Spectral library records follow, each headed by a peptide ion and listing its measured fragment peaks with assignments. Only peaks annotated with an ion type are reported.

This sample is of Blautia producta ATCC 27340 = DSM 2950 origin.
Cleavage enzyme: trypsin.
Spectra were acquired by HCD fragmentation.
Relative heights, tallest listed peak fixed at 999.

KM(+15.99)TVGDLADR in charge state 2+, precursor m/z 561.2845
474.261	276	y4
529.283	913	parent-64(2+)
646.309	806	y6
745.378	416	y7
846.425	999	y8
993.464	414	y9
ID confidence: 99%

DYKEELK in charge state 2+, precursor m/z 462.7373
129.102	999	y1-18
130.086	329	y1-17
136.075	358	imm Y
147.112	449	y1
251.101	814	a2
259.091	70	EE internal
260.195	333	y2
279.096	36	b2
292.161	46	YK internal
315.177	86	y5-17(2+)
323.691	66	y5(2+)
371.226	61	y3-18
387.183	54	KEE internal
389.182	40	b3-18
389.237	65	y3
405.221	533	y6(2+)
500.272	220	y4-18
518.219	75	b4-18
518.280	461	y4
536.232	108	b4
550.251	55	YKEE internal
628.364	65	y5-18
646.373	656	y5
665.270	173	b5
ID confidence: 99%

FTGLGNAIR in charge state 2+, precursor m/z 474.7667
120.080	634	imm F
143.117	63	GL-28 internal
158.093	25	y1-17
159.077	19	TG internal
171.112	28	GL internal
175.118	125	y1
221.127	312	a2
231.112	90	b2-18
243.107	24	GNA internal
249.122	99	b2
288.132	141	b3-18
288.200	22	y2
306.144	20	b3
359.238	33	y3
530.301	430	y5
643.385	118	y6
683.380	39	y7-17
700.405	999	y7
784.434	21	y8-17
801.452	269	y8
ID confidence: 99%

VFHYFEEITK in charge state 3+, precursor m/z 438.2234
102.055	999	imm E
110.071	561	imm H
116.070	159	y2-17(2+)
120.080	647	imm F
129.102	443	y1-18
130.085	281	y1-17
136.075	577	imm Y
147.112	540	y1
230.151	109	y2-18
248.159	399	y2
361.242	142	y3
384.201	183	b3
448.198	237	FHY internal
472.272	125	y4-18
490.283	118	y4
533.760	204	y8(2+)
607.297	141	y9(2+)
619.325	122	y5
766.392	175	y6
929.453	312	y7
ID confidence: 99%

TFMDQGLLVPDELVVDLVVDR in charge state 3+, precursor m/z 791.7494
102.055	50	imm E
120.080	75	imm F
175.118	254	y1
185.091	54	PD-28 internal
185.163	44	LV-28 internal
201.122	36	DL-28 internal
213.086	246	PD internal
213.158	38	LV internal
215.138	68	EL-28 internal
221.127	122	a2
229.117	40	DL internal
243.132	49	EL internal
249.122	78	b2
284.197	39	GLL internal
290.144	75	y2
299.171	43	QGL internal
328.186	48	VDL internal
342.128	528	PDE internal
358.159	39	DEL internal
389.212	198	y3
441.193	41	VPDE internal
455.211	313	PDEL internal
488.280	246	y4
495.187	38	b4
554.279	147	PDELV internal
601.364	410	y5
653.348	39	PDELVV internal
662.253	38	b6-18
680.263	41	b6
684.871	100	y12(2+)
716.390	619	y6
775.336	121	b7-18
815.458	999	y7
888.425	133	b8-18
906.434	153	b8
914.527	543	y8
987.493	125	b9-18
1005.502	243	b9
1027.612	149	y9
1156.654	100	y10
1271.687	94	y11
1346.622	60	b12
1368.730	392	y12
ID confidence: 99%